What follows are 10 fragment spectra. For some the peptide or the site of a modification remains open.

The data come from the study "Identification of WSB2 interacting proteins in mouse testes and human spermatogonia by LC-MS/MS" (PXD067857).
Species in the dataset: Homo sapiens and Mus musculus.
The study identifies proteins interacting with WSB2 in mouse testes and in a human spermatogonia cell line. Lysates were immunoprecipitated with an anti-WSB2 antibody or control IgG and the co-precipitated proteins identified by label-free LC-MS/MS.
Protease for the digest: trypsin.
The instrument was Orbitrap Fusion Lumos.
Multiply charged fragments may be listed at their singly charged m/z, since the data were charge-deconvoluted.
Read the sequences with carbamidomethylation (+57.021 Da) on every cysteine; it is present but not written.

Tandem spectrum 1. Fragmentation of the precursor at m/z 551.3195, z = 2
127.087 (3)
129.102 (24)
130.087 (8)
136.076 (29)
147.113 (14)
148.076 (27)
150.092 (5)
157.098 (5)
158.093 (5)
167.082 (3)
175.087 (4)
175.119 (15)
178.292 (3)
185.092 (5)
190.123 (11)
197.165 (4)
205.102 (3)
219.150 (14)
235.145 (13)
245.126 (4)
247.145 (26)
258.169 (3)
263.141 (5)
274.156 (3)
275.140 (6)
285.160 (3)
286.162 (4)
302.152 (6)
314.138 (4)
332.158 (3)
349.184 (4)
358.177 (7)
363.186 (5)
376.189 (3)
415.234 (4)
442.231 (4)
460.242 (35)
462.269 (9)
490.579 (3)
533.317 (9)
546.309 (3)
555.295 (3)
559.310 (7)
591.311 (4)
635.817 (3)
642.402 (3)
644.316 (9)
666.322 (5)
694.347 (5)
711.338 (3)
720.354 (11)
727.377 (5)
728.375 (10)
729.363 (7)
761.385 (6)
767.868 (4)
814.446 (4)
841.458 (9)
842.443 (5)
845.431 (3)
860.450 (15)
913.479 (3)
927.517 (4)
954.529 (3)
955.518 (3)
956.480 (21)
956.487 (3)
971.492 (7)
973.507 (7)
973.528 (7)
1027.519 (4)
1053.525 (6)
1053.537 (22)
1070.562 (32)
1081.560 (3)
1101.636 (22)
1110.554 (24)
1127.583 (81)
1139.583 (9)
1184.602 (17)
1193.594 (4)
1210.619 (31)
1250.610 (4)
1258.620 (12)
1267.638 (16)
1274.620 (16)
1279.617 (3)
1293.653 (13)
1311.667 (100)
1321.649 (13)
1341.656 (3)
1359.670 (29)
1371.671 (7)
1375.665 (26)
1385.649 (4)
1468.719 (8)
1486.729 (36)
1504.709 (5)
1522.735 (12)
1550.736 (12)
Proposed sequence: KLVW[Oxidation]VPSEK (about even)
Peaks accounted for:
ion	m/z
y1-H2O	129.102
y1-NH3	130.087
y1	147.113
y3	363.186
y4-H2O	442.231
y4	460.242
y5	559.310
b5	642.402
y6	761.385
y7-H2O	842.443
y7	860.450
b8	955.518
y8	973.528
precursor	1101.636

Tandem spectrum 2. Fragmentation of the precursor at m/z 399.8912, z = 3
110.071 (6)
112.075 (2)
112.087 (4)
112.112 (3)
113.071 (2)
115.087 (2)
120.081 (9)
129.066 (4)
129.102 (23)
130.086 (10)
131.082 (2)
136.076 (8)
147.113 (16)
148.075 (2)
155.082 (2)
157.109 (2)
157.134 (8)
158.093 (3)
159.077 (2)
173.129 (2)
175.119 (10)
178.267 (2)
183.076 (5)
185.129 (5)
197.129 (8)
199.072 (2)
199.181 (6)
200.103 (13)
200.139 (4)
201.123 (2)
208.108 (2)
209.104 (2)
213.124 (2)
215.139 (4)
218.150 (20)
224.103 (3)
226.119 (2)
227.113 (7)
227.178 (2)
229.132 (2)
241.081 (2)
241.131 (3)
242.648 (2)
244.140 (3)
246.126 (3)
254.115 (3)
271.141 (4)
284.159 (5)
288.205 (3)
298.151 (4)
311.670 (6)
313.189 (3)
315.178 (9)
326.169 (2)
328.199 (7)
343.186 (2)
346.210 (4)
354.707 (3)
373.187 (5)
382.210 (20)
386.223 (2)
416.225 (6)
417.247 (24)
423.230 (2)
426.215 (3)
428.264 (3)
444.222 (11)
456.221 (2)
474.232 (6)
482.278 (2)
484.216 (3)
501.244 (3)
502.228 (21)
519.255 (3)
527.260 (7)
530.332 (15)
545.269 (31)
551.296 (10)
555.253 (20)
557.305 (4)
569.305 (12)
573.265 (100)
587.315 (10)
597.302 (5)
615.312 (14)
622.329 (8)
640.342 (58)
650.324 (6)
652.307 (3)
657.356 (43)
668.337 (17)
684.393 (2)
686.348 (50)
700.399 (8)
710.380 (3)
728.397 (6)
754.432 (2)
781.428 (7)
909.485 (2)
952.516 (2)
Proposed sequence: ASREE[Dehydrated]ILAQAK (about even); else ASRE[Dehydrated]EILAQAK (less likely)
The peaks do not settle the modification site.
Peaks accounted for (top candidate):
ion	m/z
imm R-NH3	112.087
y1-H2O	129.102
y1-NH3	130.086
a2	131.082
y1	147.113
b3++	158.093
b2	159.077
y2-H2O	200.139
y2-NH3	201.123
y2	218.150
AQA internal	271.141
b3-NH3	298.151
LAQ internal	313.189
b3	315.178
y3-H2O	328.199
y3	346.210
SRE internal	373.187
b7-H2O++	382.210
a4	416.225
y4	417.247
b4-H2O	426.215
b4	444.222
SREE[Dehydrated] internal	484.216
a5	527.260
y5	530.332
b5	555.253
a6	640.342
b6-H2O	650.324
b6	668.337
b7	781.428

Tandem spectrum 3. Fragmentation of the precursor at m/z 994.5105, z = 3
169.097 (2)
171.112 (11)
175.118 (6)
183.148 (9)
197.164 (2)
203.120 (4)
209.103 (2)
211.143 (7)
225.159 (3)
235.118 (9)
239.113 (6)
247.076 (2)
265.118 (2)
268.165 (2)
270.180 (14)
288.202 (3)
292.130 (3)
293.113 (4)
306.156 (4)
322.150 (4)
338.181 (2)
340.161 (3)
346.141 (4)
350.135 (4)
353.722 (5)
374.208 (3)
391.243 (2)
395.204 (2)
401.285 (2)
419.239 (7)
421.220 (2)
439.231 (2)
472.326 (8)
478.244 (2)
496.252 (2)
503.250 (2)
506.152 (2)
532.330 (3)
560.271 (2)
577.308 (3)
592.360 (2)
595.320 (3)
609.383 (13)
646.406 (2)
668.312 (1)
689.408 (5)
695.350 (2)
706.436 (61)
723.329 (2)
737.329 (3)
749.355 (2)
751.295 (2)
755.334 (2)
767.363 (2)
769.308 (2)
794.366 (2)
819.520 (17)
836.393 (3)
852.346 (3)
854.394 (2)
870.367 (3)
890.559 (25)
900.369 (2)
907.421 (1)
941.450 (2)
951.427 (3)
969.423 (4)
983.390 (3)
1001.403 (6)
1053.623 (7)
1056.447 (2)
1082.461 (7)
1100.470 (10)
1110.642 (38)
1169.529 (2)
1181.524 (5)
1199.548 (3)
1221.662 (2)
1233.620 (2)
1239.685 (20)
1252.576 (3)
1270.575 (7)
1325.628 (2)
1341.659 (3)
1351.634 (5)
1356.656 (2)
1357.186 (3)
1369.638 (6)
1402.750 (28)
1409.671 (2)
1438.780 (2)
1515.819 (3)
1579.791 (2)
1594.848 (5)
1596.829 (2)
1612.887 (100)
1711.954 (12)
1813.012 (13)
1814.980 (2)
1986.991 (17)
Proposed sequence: GIVMDSGDGVTHTVPIYEGYALPHAILR (almost certain)
Precursor mass error: -0.7 ppm
Stretches of unproven order: G1-I2, M4-H12
Peaks accounted for:
ion	m/z
b2	171.112
y1	175.118
PI-CO internal	183.148
HA internal	209.103
PI internal	211.143
PH internal	235.118
TH internal	239.113
MD internal	247.076
YE-CO internal	265.118
b3	270.180
y2	288.202
GYA internal	292.130
YE internal	293.113
PHA internal	306.156
THT-H2O internal	322.150
VTH internal	338.181
THT internal	340.161
VMD internal	346.141
YEG internal	350.135
y6++	353.722
PIY internal	374.208
GVTH internal	395.204
y3	401.285
ALPH internal	419.239
VTHT internal	439.231
y4	472.326
PIYE internal	503.250
PIYEG internal	560.271
y5-NH3	592.360
y5	609.383
y6-NH3	689.408
y6	706.436
y7	819.520
y8	890.559
y9	1053.623
y10	1110.642
b12	1169.529
y11-H2O	1221.662
y11	1239.685
b13-H2O	1252.576
b13	1270.575
b14-H2O	1351.634
y25++	1356.656
b14	1369.638
y12	1402.750
y13	1515.819
b16	1579.791
y14	1612.887
y15	1711.954
y16	1813.012

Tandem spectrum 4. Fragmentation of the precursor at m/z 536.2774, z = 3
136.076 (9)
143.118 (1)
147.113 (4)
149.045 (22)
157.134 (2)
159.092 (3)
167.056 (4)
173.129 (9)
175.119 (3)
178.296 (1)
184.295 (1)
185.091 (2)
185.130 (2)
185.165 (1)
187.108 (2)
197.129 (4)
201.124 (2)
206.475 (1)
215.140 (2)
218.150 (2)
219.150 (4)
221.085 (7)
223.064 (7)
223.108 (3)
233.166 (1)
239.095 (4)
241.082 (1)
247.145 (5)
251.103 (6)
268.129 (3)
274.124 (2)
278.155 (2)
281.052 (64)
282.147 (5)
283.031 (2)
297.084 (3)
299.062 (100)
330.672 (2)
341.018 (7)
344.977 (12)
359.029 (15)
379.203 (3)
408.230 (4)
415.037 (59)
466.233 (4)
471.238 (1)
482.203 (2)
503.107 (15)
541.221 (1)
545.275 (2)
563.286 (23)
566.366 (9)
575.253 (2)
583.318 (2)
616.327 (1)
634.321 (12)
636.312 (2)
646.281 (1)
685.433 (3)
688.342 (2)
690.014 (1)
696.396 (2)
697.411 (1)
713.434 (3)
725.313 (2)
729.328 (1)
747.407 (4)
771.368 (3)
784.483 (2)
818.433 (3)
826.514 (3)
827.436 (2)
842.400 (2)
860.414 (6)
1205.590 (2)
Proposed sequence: [Acetyl]-M[Oxidation]QKEITALAPSTMK (less likely); else M[Oxidation]QK[Acetyl]EITALAPSTMK (less likely)
The peaks do not settle the modification site.
Peaks accounted for (top candidate):
ion	m/z
y1	147.113
y2	278.155
y5++	282.147
y3	379.203
y4	466.233
y5-H2O	545.275
y5	563.286
b4	575.253
y6	634.321
b5	688.342
y7	747.407
b6-H2O	771.368
y8	818.433
b7-H2O	842.400
b7	860.414

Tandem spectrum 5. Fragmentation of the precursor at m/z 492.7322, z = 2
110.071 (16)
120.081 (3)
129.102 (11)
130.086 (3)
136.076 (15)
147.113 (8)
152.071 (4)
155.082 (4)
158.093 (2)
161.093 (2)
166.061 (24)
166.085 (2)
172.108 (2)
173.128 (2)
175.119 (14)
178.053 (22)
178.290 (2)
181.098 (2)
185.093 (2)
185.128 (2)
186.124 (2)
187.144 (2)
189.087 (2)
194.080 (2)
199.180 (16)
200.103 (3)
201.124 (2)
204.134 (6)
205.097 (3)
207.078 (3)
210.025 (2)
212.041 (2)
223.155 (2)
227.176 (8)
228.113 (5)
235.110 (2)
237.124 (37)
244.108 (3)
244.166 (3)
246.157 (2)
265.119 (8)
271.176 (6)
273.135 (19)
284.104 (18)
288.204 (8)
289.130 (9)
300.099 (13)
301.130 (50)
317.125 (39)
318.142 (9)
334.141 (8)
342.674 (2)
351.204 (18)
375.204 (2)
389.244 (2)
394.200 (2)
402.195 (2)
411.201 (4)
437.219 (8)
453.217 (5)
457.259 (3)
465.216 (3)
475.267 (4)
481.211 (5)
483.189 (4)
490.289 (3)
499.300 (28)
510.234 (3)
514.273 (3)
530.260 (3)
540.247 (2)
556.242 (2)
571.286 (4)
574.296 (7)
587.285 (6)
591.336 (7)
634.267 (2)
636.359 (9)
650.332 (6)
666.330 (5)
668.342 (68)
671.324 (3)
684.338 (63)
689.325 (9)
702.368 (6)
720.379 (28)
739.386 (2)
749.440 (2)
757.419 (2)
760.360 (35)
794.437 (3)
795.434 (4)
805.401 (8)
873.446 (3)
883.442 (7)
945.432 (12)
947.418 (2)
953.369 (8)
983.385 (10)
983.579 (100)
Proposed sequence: YHP[Oxidation]GYFGK (about even)
Peaks accounted for:
ion	m/z
imm H	110.071
imm F	120.081
y1-H2O	129.102
y1-NH3	130.086
imm Y	136.076
y1	147.113
y2-H2O	186.124
y2	204.134
a2	273.135
b2	301.130
P[Oxidation]GY internal	334.141
y6++	342.674
y3	351.204
y7++	411.201
P[Oxidation]GYF internal	481.211
y4	514.273
y5	571.286
b5	634.267
y6	684.338

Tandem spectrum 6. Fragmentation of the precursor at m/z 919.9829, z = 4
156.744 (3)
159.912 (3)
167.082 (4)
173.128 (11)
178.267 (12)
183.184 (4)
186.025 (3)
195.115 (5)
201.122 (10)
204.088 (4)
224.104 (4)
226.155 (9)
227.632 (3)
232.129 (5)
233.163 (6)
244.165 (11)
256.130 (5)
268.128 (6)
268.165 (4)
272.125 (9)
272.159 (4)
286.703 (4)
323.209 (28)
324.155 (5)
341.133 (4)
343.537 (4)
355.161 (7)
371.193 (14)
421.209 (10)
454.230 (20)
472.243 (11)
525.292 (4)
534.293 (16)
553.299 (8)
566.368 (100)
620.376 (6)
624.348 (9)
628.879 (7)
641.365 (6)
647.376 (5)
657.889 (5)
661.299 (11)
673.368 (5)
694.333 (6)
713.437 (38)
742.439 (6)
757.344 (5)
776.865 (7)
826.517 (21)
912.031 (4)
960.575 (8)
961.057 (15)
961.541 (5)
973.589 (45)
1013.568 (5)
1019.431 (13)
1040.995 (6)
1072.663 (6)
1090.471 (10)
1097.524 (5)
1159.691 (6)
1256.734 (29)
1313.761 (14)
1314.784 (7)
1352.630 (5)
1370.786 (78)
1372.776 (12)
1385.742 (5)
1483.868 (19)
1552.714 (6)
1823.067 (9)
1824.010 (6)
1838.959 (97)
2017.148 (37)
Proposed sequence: VDK[Formyl]TVAPSTCSKPTCPPPELLGGPSVFIFPPKPK (about even)
Peaks accounted for:
ion	m/z
TV-CO internal	173.128
PP internal	195.115
TV internal	201.122
y2-H2O	226.155
y2	244.165
APS internal	256.130
VAP internal	268.165
DK[Formyl] internal	272.125
TVA internal	272.159
PPK internal	323.209
PPE internal	324.155
b3	371.193
PPPE internal	421.209
b4-H2O	454.230
b4	472.243
PPPEL internal	534.293
b5-H2O	553.299
y5	566.368
y11++	628.879
PPPELL internal	647.376
PSTCSK internal	661.299
b19+++	694.333
y6	713.437
y14++	742.439
y7	826.517
y17++	912.031
y8	973.589
b19++	1040.995
y9	1072.663
b20++	1097.524
y10	1159.691
y11	1256.734
y12	1313.761
y13	1370.786
y14	1483.868
y17	1823.067
precursor++	1838.959
y19	2017.148

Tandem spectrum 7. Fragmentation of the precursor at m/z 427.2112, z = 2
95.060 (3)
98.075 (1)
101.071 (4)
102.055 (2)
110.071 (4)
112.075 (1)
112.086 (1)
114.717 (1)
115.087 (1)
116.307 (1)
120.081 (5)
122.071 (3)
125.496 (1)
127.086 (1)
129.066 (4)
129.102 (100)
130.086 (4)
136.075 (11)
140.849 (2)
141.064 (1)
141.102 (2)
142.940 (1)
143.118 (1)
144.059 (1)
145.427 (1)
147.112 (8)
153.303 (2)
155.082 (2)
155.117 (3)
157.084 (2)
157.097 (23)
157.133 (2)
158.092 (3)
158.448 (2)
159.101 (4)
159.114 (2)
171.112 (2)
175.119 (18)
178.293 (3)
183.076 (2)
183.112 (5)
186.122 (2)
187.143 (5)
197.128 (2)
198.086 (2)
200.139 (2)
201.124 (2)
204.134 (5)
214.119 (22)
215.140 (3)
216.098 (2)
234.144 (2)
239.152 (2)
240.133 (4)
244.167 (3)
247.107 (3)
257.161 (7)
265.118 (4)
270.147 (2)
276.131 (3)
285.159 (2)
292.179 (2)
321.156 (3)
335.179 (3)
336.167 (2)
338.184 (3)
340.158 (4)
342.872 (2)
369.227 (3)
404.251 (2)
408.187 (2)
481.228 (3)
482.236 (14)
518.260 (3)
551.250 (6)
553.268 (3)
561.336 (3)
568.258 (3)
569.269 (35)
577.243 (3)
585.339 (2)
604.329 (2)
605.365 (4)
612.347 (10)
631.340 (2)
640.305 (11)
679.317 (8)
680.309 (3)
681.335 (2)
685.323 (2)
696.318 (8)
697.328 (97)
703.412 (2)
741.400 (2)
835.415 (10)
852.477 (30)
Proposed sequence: GVGAD[Dehydrated]PEAR (about even); else GVGADPE[Dehydrated]AR (about even)
The peaks do not settle the modification site.
Peaks accounted for (top candidate):
ion	m/z
GA-CO internal	101.071
imm E	102.055
imm R-NH3	112.086
GA internal	129.066
a2	129.102
b2	157.097
y1-NH3	158.092
y1	175.119
a3	186.122
b3	214.119
a4	257.161
y5-H2O++	276.131
b4	285.159
y7-H2O++	340.158
y5	569.269
y6	640.305
y7-NH3	680.309
y7	697.328

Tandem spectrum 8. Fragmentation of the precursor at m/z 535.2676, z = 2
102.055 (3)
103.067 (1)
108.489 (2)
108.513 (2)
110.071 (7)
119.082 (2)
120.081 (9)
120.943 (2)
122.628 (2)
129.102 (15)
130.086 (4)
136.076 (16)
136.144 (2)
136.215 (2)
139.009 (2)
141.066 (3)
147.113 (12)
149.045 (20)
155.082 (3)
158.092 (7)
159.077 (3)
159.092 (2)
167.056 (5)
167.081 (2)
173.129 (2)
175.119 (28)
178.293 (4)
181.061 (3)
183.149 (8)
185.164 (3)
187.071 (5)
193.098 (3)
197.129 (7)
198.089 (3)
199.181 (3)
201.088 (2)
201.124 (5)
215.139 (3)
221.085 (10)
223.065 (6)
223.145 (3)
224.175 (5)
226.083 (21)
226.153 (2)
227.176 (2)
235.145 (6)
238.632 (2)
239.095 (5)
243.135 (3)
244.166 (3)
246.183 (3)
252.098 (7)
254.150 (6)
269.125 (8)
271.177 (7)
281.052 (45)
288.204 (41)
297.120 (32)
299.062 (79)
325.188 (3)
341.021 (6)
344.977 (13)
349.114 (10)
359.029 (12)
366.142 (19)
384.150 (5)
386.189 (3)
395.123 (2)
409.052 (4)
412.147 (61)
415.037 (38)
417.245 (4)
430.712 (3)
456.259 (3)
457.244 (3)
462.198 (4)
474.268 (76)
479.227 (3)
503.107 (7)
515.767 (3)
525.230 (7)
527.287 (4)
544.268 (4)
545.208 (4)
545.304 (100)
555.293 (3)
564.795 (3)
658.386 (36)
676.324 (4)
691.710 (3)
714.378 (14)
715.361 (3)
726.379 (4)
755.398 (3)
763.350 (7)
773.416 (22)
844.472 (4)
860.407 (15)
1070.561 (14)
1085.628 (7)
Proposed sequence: [Glu->pyro-Glu]-ENADLAGELR (more likely than not)
Peaks accounted for:
ion	m/z
imm E	102.055
y1-NH3	158.092
AD-CO internal	159.077
y1	175.119
AD internal	187.071
a2	198.089
EL-CO internal	215.139
b2	226.083
EL internal	243.135
a3	269.125
y2-NH3	271.177
y2	288.204
b3	297.120
a4	384.150
b4-NH3	395.123
b4	412.147
y3	417.245
y4-H2O	456.259
y4-NH3	457.244
y4	474.268
b5	525.230
y5	545.304
y6	658.386
y7	773.416

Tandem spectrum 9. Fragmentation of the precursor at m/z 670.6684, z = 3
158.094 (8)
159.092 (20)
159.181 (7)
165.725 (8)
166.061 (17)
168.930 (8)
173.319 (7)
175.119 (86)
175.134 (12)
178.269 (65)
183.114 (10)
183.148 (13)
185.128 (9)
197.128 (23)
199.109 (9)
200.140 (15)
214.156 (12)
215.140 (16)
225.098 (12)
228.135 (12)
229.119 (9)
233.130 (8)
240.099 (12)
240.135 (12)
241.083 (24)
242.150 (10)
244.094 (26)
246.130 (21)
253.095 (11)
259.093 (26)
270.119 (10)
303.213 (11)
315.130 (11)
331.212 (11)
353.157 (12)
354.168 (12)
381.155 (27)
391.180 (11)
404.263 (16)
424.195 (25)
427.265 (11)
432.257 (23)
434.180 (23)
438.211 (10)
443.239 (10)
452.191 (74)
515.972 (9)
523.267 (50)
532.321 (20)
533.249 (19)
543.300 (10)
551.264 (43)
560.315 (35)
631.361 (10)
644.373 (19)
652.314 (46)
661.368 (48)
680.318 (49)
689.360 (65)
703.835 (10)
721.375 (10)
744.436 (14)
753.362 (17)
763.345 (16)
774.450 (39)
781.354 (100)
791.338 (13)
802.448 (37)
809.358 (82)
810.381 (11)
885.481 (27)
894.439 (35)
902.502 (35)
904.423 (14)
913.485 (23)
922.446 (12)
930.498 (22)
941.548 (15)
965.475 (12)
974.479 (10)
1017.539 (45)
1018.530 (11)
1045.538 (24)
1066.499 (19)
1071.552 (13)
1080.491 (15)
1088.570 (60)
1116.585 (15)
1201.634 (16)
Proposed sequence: HSQAVEELADQLEQTK[Formyl]R (more likely than not); else [Formyl]-HSQAVEELADQLEQTKR (less likely)
The peaks do not settle the modification site.
Peaks accounted for (top candidate):
ion	m/z
y1-NH3	158.094
y1	175.119
b2	225.098
ADQ internal	315.130
y2	331.212
b3	353.157
b7++	391.180
b4	424.195
y3	432.257
b5	523.267
y4-NH3	543.300
y4	560.315
b6	652.314
y5	689.360
a7	753.362
b7-H2O	763.345
b7	781.354
y6	802.448
b8	894.439
y7-NH3	913.485
y7	930.498
b9	965.475
y8	1045.538
b10	1080.491
y9	1116.585

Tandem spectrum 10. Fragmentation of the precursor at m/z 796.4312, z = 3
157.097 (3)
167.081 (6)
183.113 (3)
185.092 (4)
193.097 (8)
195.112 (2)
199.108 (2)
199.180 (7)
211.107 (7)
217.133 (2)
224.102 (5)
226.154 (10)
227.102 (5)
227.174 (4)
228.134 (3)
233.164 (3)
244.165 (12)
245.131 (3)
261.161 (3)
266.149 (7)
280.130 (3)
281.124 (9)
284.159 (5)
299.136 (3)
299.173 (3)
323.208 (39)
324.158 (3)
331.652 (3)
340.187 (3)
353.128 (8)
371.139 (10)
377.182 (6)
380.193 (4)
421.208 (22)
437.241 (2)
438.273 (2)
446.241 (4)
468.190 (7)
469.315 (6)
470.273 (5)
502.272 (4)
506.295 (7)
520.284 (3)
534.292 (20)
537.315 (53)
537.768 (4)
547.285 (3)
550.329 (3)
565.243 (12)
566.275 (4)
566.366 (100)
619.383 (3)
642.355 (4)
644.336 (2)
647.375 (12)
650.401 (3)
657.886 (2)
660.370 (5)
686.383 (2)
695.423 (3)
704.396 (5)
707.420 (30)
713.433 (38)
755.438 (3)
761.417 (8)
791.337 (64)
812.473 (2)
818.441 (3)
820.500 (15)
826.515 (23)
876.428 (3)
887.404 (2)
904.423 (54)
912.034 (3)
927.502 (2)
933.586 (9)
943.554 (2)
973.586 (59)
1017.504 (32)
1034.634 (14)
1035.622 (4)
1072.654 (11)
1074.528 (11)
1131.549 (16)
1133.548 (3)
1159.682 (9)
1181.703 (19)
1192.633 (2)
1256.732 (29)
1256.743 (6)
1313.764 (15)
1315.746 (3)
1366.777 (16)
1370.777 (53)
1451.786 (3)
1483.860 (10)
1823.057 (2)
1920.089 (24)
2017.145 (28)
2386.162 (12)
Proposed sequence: AM[Oxidation]TKDNNLLGKFDLTGIPPAPR picked at isotope +2 (about even)
Peaks accounted for:
ion	m/z
PPA internal	266.149
y5-NH3	520.284
y5	537.315
b10++	537.768
y12-H2O++	647.375
y6	650.401
y7	707.420
b7	791.337
a8	876.428
b8-NH3	887.404
b8	904.423
b9	1017.504
b10	1074.528